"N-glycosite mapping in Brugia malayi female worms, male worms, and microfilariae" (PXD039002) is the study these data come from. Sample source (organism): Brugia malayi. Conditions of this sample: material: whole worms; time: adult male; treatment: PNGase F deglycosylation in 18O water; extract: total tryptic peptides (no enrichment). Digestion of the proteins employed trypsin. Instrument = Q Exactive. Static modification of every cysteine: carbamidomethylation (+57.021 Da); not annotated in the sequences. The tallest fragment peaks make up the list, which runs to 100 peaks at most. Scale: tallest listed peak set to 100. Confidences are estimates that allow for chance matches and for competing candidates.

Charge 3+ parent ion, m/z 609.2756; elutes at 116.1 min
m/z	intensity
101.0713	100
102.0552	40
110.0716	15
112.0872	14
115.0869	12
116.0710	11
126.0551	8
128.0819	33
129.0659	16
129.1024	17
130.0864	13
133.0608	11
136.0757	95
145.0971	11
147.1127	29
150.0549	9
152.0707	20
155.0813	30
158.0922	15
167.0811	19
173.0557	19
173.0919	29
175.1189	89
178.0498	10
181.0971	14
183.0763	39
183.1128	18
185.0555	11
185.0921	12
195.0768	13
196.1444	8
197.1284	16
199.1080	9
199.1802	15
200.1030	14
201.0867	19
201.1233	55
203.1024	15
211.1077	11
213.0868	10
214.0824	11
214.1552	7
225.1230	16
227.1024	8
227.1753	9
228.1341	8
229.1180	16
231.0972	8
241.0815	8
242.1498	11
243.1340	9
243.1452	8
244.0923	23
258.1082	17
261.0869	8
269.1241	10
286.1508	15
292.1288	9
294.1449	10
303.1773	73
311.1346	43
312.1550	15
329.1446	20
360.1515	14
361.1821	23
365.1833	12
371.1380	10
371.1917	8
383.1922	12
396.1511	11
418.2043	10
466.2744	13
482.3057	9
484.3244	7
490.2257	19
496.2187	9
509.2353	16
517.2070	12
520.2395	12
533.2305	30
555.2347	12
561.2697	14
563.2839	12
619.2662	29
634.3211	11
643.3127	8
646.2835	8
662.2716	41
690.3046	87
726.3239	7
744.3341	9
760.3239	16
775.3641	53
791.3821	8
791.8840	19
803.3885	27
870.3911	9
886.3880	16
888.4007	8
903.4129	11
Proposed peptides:
- QM[Oxidation]QELNYQLEDDQR, good
Theoretical neutral mass: 1824.7948 Da; Intensity explained: 33%; Neutral mass: 1824.805 Da
Peak assignments: 101.0713 is a1+ | 136.0757 is immonium Y | 175.1189 is y1+ | 303.1773 is y2+ | 775.3641 is y6+ | 662.2716 is y5+ | 102.0552 is immonium E | 533.2305 is y4+ | 886.3880 is y7-NH3+ | 760.3239 is b6+ | 158.0922 is y1-NH3+ | 286.1508 is y2-NH3+ | 112.0872 is immonium R-NH3 | 520.2395 is internal-ELNY | 903.4129 is y7+ | 418.2043 is y3+ | 371.1917 is internal-QEL | 646.2835 is b5+